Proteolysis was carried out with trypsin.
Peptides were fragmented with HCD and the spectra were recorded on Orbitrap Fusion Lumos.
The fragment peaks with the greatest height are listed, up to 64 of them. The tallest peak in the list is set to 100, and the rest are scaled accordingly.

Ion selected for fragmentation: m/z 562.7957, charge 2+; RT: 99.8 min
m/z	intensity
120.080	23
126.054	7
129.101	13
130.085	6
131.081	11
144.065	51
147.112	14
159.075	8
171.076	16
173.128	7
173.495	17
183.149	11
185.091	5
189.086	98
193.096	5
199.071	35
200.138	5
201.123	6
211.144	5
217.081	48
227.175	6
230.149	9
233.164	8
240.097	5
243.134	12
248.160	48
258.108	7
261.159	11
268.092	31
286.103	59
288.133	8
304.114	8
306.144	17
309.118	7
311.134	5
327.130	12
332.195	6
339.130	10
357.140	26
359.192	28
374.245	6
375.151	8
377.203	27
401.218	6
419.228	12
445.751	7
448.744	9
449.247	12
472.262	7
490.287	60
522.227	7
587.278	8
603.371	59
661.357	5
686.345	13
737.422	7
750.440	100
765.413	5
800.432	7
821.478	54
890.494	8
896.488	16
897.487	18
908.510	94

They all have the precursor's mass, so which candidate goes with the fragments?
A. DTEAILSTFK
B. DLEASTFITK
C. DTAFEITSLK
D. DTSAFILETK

Candidate D. Ion types: b and y; matched: 3 for A, 4 for B, 3 for C and 11 for D.

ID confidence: 99%
Fragment assignments:
120.080	F immonium
129.101	y(1)-H2O+
130.085	y(1)-NH3+
131.081	int(SA-CO)
147.112	y(1)+
159.075	int(SA)
189.086	a(2)+
199.071	b(2)-H2O+
217.081	b(2)+
227.175	int(IL)
230.149	y(2)-H2O+
233.164	int(FI-CO)
243.134	int(LE)
248.160	y(2)+
261.159	int(FI)
286.103	b(3)-H2O+
288.133	int(SAF-H2O)
304.114	b(3)+
306.144	int(SAF)
332.195	int(AFI)
357.140	b(4)-H2O+
359.192	y(3)-H2O+
374.245	int(FIL)
375.151	b(4)+
377.203	y(3)+
419.228	int(SAFI)
445.751	y(8)-H2O++
490.287	y(4)+
603.371	y(5)+
750.440	y(6)+
821.478	y(7)+
890.494	y(8)-H2O+
908.510	y(8)+